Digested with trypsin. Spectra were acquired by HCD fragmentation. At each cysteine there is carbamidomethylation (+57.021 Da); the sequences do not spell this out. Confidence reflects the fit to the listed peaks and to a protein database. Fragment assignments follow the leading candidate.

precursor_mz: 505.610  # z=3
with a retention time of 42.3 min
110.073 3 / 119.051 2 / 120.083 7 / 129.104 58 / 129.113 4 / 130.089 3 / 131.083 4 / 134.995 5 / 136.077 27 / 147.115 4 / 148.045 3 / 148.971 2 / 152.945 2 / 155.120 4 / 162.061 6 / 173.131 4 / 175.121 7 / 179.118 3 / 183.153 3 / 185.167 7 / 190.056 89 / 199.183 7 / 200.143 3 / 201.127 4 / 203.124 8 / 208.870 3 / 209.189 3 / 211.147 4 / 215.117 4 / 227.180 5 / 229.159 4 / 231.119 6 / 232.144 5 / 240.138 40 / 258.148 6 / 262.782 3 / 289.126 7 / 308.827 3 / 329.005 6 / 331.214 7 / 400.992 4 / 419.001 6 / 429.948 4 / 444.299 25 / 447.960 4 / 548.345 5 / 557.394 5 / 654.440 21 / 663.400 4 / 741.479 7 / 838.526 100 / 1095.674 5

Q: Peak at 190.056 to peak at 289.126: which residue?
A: A residue mass of 99.068, that of valine (V), matches the observed gap of 99.070.

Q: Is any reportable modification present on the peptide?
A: Yes. Present: acetylation on the N-terminus and oxidation on M1.

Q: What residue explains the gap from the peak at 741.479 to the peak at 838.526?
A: The distance between the peaks is 97.047, which fits the residue mass of proline (P), 97.053.

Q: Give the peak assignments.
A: y1 at 175.121, y2 at 232.144, y3 at 331.214, y4 at 444.299, y6 at 654.440, y7 at 741.479, y8 at 838.526, y10 at 1095.674, y12(2+) at 663.400, b1 at 190.056, b2 at 289.126, y2-NH3 at 215.117, a1 at 162.061, int. PL-CO at 183.153, int. LL-CO at 199.183, int. VM-CO at 203.124, int. PL at 211.147, int. LL at 227.180, int. VM at 231.119, int. EK-H2O at 240.138, int. EK at 258.148

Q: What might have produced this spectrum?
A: [Acetyl]-M[Oxidation]VMEKPSPLLVGR
Match probability: 0.99
Runners-up: none in contention